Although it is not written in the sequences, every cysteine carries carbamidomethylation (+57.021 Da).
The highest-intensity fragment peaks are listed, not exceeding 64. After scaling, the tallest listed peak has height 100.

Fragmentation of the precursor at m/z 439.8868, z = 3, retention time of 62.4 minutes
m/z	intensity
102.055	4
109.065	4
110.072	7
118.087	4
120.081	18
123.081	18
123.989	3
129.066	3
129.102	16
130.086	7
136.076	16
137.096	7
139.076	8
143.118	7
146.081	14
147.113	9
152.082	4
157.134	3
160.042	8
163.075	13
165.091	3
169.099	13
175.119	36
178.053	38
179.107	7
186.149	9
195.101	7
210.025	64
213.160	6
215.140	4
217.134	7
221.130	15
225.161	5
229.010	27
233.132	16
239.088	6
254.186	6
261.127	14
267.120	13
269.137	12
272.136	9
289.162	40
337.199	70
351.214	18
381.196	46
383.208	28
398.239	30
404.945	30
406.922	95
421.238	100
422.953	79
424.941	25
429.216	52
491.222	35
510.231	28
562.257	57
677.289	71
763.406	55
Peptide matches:
1) M[+15.9949]LPAIVDASDNR, firm, 99%
Intensity explained: 24% | Residues whose order the peaks leave open: M1-L2, P3-A4, I5-V6, S9-D10
Annotation:
102.055	4	?
109.065	4	?
110.072	7	?
118.087	4	?
120.081	18	?
123.081	18	?
123.989	3	?
129.066	3	?
129.102	16	?
130.086	7	?
136.076	16	?
137.096	7	?
139.076	8	?
143.118	7	?
146.081	14	?
147.113	9	?
152.082	4	?
157.134	3	?
160.042	8	?
163.075	13	?
165.091	3	?
169.099	13	?
175.119	36	y1
178.053	38	?
179.107	7	?
186.149	9	?
195.101	7	?
210.025	64	?
213.160	6	?
215.140	4	?
217.134	7	?
221.130	15	?
225.161	5	?
229.010	27	?
233.132	16	a2
239.088	6	?
254.186	6	?
261.127	14	b2
267.120	13	?
269.137	12	?
272.136	9	y2-NH3
289.162	40	y2
337.199	70	?
351.214	18	?
381.196	46	?
383.208	28	?
398.239	30	?
404.945	30	?
406.922	95	?
421.238	100	?
422.953	79	?
424.941	25	?
429.216	52	b4
491.222	35	y4
510.231	28	?
562.257	57	y5
677.289	71	y6
763.406	55	?

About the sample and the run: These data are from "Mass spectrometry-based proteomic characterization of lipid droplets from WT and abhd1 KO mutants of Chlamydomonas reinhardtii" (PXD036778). The analysed material came from Chlamydomonas reinhardtii. Recorded for this sample: material: isolated lipid droplets; treatment: nitrogen starvation; genotype: abhd1-1 knockout. The protease here was trypsin. MS used: Q Exactive HF.